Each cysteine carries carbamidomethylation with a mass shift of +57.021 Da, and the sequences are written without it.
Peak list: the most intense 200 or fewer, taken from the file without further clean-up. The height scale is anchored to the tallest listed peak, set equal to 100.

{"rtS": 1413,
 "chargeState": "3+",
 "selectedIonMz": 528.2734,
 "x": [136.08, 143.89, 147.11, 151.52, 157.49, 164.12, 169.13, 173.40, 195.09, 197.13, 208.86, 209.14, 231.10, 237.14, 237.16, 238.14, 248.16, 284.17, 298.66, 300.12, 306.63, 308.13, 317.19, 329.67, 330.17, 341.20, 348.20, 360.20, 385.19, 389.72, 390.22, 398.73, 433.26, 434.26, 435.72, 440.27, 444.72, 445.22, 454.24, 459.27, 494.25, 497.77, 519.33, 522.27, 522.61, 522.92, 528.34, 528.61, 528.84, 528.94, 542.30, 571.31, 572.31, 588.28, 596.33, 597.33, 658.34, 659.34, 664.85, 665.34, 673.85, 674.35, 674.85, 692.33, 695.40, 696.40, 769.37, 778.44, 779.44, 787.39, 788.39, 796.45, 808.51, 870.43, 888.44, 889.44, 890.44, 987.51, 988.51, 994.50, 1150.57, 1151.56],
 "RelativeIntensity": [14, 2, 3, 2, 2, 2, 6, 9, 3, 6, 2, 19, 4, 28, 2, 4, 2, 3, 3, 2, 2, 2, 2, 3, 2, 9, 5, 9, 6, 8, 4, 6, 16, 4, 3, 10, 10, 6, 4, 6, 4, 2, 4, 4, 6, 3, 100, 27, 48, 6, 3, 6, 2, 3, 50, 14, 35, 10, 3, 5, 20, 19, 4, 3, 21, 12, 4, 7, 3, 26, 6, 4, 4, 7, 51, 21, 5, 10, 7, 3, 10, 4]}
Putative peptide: HVPVYVTESMVGHK - very strong
PTMs: none
Bond coverage: 11 of 13
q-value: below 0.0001
Source protein: Small ribosomal subunit protein uS19 (rpsS, A0A0D8FX46)
Location: 57-70
Measured neutral mass: 1581.798 Da
Explained peaks: y1 (147.11), y2 (284.17), y3 (341.20), y4 (440.27), y5 (571.31), y6 (658.34), y6^2 (329.67), y7 (787.39), y8 (888.44), y8^2 (444.72), y9 (987.51), y9^2 (494.25), y10 (1150.57), y12^2 (673.85), b2 (237.14), b4 (433.26), b5 (596.33), b5^2 (298.66), b6 (695.40), b6^2 (348.20), b7 (796.45), b7^2 (398.73), y7-18 (769.37), y7-18^2 (385.19), y8-18 (870.43), y8-18^2 (435.72), y12-18^2 (664.85), y12-17^2 (665.34), b7-18 (778.44), b7-18^2 (389.72), b8-18^2 (454.24), b9-18 (994.50), b9-18^2 (497.77), a2 (209.14), precursor-18^3 (522.27), precursor-17^3 (522.61), internal VP-28 (169.13), internal VP (197.13), internal TE (231.10), internal PVY (360.20), internal VPVY (459.27), imm(Y) (136.08), b2 13C (238.14), y6^2 13C (330.17), b7-18^2 13C (390.22), b4 13C (434.26), y8^2 13C (445.22), y5 13C (572.31), b5 13C (597.33), y6 13C (659.34), y12^2 13C (674.35), b6 13C (696.40), b7-18 13C (779.44), y7 13C (788.39), y8 13C (889.44), y9 13C (988.51), y10 13C (1151.56)

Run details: The sample originates from Ferrimicrobium acidiphilum DSM 19497. Digestion enzyme: trypsin. Acquisition details: instrument Orbitrap Fusion, fragmentation HCD.